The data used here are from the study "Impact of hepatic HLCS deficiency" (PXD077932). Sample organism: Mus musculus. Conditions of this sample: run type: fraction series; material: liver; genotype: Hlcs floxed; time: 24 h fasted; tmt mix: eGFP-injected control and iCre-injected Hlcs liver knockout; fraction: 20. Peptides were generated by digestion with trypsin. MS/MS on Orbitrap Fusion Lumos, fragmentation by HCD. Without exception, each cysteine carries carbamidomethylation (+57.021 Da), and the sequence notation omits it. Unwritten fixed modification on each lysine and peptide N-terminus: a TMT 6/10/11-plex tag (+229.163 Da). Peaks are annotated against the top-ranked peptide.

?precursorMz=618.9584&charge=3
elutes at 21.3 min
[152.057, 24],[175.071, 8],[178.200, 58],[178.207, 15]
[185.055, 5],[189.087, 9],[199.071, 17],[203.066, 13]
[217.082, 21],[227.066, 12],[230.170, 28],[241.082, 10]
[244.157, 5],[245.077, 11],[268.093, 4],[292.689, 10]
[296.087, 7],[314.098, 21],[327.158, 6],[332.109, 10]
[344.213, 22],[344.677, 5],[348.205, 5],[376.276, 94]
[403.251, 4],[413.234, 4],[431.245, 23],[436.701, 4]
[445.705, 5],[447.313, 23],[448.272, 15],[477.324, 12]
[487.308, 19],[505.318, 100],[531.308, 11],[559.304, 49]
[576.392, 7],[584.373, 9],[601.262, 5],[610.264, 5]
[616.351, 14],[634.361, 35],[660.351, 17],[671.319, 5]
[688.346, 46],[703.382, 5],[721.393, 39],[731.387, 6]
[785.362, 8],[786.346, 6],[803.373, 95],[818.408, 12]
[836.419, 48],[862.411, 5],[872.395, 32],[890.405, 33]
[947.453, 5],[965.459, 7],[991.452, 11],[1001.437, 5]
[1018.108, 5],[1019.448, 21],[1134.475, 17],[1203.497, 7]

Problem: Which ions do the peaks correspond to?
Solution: 175.071 int. DS-CO, 185.055 int. DS-H2O, 189.087 int. SE-CO, 199.071 int. SE-H2O, 203.066 int. DS, 217.082 int. SE, 227.066 int. ED-H2O, 230.170 whole tag, 244.157 y2-H2O++, 245.077 int. ED, 314.098 int. EDS-H2O, 332.109 int. EDS, 344.213 b1, 376.276 y1, 403.251 a2, 413.234 b2-H2O, 431.245 b2, 487.308 y2-H2O, 505.318 y2, 531.308 a3, 559.304 b3, 616.351 y3-H2O, 634.361 y3, 660.351 a4, 671.319 b4-NH3, 688.346 b4, 703.382 y4-H2O, 721.393 y4, 785.362 b5-H2O, 786.346 b5-NH3, 803.373 b5, 818.408 y5-H2O, 836.419 y5, 862.411 a6, 872.395 b6-H2O, 890.405 b6, 947.453 y6-H2O, 965.459 y6, 991.452 a7, 1001.437 b7-H2O, 1019.448 b7, 1134.475 b8, 1203.497 b9-H2O

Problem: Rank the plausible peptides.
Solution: NSQEDSEDSEEK (99%)

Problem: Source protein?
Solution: Nuclear ubiquitous casein and cyclin-dependent kinase substrate 1 (Nucks1, Q80XU3), residues 53 to 64.

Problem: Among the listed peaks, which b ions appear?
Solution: b1, b2, b3, b4, b5, b6, b7 and b8.

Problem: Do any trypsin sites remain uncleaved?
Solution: Count: 0.